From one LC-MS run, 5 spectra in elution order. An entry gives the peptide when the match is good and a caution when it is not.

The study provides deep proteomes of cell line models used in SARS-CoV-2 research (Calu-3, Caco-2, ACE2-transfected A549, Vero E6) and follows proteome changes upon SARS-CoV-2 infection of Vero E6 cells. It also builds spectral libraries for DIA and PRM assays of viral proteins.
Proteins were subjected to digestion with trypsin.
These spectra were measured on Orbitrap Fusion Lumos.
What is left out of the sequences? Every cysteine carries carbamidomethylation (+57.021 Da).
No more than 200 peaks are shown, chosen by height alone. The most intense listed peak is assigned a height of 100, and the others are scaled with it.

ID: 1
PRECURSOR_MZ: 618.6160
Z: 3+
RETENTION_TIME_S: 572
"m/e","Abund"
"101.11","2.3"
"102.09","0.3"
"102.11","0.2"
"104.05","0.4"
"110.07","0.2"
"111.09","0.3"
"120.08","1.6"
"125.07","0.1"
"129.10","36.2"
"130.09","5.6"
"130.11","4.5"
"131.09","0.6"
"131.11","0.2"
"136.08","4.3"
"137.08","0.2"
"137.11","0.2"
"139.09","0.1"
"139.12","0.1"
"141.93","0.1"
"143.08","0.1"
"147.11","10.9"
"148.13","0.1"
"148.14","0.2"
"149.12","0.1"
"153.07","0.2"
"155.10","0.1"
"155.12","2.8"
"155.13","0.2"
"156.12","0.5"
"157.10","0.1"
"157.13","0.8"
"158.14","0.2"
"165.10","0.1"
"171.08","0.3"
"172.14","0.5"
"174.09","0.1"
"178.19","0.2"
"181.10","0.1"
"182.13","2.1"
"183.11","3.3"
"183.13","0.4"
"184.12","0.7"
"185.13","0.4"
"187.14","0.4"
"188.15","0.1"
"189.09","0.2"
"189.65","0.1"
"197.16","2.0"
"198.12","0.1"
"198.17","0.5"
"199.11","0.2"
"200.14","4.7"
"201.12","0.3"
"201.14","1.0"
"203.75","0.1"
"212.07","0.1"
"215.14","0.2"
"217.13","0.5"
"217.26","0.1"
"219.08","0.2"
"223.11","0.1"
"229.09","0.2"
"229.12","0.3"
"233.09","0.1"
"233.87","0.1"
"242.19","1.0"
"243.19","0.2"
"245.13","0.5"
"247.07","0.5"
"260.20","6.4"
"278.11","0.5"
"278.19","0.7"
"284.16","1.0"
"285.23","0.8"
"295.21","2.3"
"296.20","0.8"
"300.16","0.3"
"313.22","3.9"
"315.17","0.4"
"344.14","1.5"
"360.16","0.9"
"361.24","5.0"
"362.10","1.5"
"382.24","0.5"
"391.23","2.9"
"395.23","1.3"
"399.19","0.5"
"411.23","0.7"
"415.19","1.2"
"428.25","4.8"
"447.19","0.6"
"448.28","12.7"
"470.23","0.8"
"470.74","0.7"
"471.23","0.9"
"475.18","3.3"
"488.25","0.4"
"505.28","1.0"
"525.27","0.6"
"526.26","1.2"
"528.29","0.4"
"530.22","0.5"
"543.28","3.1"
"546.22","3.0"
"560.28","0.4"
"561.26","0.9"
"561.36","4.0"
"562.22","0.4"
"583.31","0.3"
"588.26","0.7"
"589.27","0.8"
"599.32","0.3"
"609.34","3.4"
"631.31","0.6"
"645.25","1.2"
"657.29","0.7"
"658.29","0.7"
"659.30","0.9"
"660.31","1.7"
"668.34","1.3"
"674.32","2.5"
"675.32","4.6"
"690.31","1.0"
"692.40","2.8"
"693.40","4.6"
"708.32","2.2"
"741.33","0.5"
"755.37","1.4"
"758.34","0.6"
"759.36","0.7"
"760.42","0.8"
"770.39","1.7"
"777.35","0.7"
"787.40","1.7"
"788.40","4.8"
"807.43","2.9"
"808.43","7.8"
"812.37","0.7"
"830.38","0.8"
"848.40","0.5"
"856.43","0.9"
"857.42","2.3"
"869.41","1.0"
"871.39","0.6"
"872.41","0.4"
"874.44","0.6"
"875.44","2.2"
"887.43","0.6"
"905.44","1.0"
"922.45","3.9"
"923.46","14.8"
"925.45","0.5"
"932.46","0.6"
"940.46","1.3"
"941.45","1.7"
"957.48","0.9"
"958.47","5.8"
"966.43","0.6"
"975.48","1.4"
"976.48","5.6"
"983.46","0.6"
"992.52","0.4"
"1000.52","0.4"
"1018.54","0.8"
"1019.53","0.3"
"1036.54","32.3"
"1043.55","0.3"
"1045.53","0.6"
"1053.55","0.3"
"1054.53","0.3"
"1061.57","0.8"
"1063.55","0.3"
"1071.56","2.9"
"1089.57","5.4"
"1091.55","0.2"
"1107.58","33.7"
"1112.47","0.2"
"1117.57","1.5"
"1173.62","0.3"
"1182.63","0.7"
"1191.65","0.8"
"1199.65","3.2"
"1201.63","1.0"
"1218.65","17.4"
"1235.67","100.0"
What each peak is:
147.11: y1 +K
391.23: y3 +PF
505.28: y4 +N
668.34: y5 +Y
755.37: y6 +S
869.41: y7 +N
983.46: y8 +N
708.32: b6
129.10: y1-H2O
130.09: y1-NH3
488.25: y4-NH3
966.43: y8-NH3
690.31: b6-H2O
101.11: a1
120.08: immonium F
136.08: immonium Y
102.11: a1 isotope
130.11: y1-H2O isotope
131.09: y1-NH3 isotope
131.11: y1-H2O 2nd isotope
137.08: immonium Y isotope
Putative IDs:
  KTEDSFYNNSYNPFK - probable
Modified residues: none
Calculated mass: 1852.8268 Da
Share of listed intensity explained: 17%
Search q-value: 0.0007

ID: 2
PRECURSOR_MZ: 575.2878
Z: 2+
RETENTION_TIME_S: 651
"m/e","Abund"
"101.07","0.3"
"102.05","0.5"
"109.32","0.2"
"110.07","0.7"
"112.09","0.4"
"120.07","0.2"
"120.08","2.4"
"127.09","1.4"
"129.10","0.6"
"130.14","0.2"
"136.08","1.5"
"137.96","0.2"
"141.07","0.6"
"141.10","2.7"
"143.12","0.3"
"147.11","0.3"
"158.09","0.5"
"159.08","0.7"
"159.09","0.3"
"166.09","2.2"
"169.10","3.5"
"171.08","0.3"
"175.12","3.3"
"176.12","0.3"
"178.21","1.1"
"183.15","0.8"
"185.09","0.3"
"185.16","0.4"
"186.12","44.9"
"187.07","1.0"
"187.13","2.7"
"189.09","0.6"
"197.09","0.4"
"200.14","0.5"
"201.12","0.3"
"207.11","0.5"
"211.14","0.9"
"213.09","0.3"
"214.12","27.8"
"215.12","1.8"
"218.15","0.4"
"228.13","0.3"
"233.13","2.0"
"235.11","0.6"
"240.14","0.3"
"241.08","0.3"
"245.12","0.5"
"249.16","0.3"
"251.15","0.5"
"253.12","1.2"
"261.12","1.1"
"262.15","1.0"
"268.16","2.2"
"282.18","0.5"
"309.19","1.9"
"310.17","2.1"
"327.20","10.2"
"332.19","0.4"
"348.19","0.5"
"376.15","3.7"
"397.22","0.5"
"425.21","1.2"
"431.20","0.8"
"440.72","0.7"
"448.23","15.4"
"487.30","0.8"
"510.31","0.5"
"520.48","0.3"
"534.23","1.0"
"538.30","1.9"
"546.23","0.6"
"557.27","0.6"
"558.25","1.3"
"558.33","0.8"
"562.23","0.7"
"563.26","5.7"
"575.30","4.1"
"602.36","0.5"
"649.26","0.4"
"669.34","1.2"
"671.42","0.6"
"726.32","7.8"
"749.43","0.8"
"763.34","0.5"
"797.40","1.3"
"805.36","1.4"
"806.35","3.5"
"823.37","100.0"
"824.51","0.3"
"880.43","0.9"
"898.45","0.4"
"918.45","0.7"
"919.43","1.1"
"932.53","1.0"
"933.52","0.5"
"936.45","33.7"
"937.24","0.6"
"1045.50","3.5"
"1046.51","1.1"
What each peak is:
175.12: y1 +R
262.15: y2 +S
448.23: y3 +W
563.26: y4 +D
726.32: y5 +Y
823.37: y6 +P
936.45: y7 +L
214.12: b2 +NV
327.20: b3 +L
158.09: y1-NH3
245.12: y2-NH3
431.20: y3-NH3
546.23: y4-NH3
805.36: y6-H2O
806.35: y6-NH3
919.43: y7-NH3
197.09: b2-NH3
309.19: b3-H2O
310.17: b3-NH3
186.12: a2
183.15: internal LP-CO
211.14: internal LP
233.13: internal PY-CO
261.12: internal PY
376.15: internal PYD
562.23: internal PYDW
649.26: internal PYDWS
112.09: immonium R-NH3
136.08: immonium Y
159.09: immonium W
176.12: y1 isotope
187.13: a2 isotope
215.12: b2 isotope
Putative IDs:
  NVLPYDWSR - secure
Modified residues: none
Calculated mass: 1148.5615 Da
Share of listed intensity explained: 83%
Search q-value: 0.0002

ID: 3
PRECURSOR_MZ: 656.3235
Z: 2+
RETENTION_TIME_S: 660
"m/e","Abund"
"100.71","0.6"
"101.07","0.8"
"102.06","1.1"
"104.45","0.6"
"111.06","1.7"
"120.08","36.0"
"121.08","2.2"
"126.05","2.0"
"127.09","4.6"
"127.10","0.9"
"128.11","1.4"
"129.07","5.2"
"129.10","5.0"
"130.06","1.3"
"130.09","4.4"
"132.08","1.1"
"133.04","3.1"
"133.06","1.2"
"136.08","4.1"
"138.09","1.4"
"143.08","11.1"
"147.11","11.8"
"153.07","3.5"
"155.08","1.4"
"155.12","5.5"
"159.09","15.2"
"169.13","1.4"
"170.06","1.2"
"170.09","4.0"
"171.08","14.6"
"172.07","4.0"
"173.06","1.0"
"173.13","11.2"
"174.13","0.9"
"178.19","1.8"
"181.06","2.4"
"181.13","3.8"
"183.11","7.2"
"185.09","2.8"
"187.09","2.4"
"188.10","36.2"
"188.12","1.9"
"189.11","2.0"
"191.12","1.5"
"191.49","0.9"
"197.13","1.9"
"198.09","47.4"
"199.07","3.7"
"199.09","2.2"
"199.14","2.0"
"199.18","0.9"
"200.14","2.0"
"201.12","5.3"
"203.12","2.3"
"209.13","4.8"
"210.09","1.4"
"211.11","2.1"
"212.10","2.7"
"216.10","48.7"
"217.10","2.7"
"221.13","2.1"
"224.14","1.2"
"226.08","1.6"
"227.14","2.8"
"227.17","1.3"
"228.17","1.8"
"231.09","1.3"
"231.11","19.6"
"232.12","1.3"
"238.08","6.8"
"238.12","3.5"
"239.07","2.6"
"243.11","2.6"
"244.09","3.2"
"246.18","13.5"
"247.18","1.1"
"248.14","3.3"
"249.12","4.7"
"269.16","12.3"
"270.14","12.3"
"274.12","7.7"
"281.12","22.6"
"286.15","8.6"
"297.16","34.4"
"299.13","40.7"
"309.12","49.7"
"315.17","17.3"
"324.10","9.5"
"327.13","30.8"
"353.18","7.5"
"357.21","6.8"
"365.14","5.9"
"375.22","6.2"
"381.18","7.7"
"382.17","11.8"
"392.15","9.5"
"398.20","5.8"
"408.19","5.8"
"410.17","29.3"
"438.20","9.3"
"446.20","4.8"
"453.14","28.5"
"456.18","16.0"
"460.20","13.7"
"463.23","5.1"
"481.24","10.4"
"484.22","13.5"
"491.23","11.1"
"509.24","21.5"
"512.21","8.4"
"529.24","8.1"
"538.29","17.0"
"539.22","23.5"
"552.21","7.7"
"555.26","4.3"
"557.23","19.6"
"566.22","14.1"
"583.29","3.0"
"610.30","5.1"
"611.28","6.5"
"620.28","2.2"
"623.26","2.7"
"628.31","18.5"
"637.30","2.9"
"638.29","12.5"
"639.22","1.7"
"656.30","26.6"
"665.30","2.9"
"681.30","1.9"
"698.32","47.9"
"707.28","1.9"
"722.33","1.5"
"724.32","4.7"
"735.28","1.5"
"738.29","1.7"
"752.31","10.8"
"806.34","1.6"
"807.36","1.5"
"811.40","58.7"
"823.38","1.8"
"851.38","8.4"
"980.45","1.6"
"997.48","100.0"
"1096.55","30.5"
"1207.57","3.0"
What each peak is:
147.11: y1 +K
246.18: y2 +V
375.22: y3 +E
538.29: y4 +Y
698.32: y5 +C
811.40: y6 +L
997.48: y7 +W
1096.55: y8 +V
216.10: b2 +NT
315.17: b3 +V
129.10: y1-H2O
130.09: y1-NH3
228.17: y2-H2O
357.21: y3-H2O
980.45: y7-NH3
198.09: b2-H2O
199.07: b2-NH3
297.16: b3-H2O
484.22: b4-NH3
188.10: a2
173.13: internal TV-CO
183.11: internal TV-H2O
201.12: internal TV
274.12: internal LC
286.15: internal VW
324.10: internal CY
453.14: internal CYE
460.20: internal WLC
552.21: internal CYEV
566.22: internal LCYE
623.26: internal WLCY
102.06: immonium E
133.04: immonium C(cam)
136.08: immonium Y
159.09: immonium W
174.13: internal TV-CO isotope
189.11: a2 isotope
199.09: b2-H2O isotope
217.10: b2 isotope
247.18: y2 isotope
Putative IDs:
  NTVWLCYEVK - secure
Modified residues: only the fixed ones
Calculated mass: 1310.6329 Da
Share of listed intensity explained: 48%
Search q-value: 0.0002

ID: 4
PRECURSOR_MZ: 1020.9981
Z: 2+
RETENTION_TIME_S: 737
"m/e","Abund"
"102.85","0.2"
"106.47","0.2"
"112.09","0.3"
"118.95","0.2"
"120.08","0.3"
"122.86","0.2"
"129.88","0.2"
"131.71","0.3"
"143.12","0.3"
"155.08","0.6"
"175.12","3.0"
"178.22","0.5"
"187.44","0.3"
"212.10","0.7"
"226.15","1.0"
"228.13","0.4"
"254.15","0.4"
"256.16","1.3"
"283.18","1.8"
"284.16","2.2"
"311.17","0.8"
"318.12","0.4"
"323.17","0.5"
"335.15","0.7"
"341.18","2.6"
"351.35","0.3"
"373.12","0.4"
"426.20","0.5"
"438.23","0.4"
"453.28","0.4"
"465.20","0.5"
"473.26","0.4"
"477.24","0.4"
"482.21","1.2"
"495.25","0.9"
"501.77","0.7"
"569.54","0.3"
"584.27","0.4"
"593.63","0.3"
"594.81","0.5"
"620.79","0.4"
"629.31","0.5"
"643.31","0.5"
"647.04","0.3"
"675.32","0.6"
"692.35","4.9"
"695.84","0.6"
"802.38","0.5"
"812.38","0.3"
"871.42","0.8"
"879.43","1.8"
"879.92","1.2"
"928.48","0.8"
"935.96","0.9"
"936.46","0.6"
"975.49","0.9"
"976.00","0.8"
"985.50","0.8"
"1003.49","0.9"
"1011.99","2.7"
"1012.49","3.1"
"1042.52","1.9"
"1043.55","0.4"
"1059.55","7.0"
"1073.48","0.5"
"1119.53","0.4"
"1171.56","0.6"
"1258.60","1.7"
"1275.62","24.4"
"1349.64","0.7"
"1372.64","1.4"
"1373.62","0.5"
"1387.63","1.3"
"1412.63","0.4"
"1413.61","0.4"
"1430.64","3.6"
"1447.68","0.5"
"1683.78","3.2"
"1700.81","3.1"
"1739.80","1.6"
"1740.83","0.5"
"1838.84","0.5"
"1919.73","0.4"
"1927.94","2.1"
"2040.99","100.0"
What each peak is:
175.12: y1 +R
335.15: y2 +C
482.21: y3 +F
692.35: y5 +PL
1059.55: y9
1275.62: y11 +SE
1447.68: y13 +GD
802.38: y15^2+ +GV
1700.81: y16 +P
879.43: y17^2+ +G
935.96: y18^2+ +L
1927.94: y19 +G
284.16: b3 +(+42.01)-AGL
341.18: b4 +G
495.25: b6 +PG
1349.64: b15
675.32: b15^2+
318.12: y2-NH3
928.48: y7-NH3
985.50: y8-NH3
1042.52: y9-NH3
1171.56: y10-NH3
1258.60: y11-NH3
629.31: y11-H2O^2+
1372.64: y12-H2O
1373.62: y12-NH3
1430.64: y13-NH3
1683.78: y16-NH3
323.17: b4-H2O
477.24: b6-H2O
256.16: a3
1011.99: precursor-H2O^2+
2040.99: precursor
155.08: internal GP
212.10: internal GPG
228.13: internal GLG
254.15: internal PGV
311.17: internal GPGV
426.20: internal PGVGD
112.09: immonium R-NH3
120.08: immonium F
879.92: y17^2+ isotope
936.46: y18^2+ isotope
Putative IDs:
  (+42.01)-AGLGPGVGDSEGGPRPLFCR - probable
Modified residues: acetylation on the N-terminus
Calculated mass: 2039.9847 Da
Share of listed intensity explained: 88%
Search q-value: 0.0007

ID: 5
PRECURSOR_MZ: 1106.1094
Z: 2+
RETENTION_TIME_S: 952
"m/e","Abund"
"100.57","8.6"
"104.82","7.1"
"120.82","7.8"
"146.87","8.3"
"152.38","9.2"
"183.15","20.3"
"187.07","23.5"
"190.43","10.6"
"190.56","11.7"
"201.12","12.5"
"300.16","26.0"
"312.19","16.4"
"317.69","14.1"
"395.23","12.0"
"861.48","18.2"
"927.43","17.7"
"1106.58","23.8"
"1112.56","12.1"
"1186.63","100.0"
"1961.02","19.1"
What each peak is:
1186.63: y11
187.07: b2 +EG
300.16: b3 +I
395.23: b4-H2O
201.12: internal IS
312.19: internal PLT
Putative IDs:
  EGIISPLTTLPSEALQTEAIK - uncertain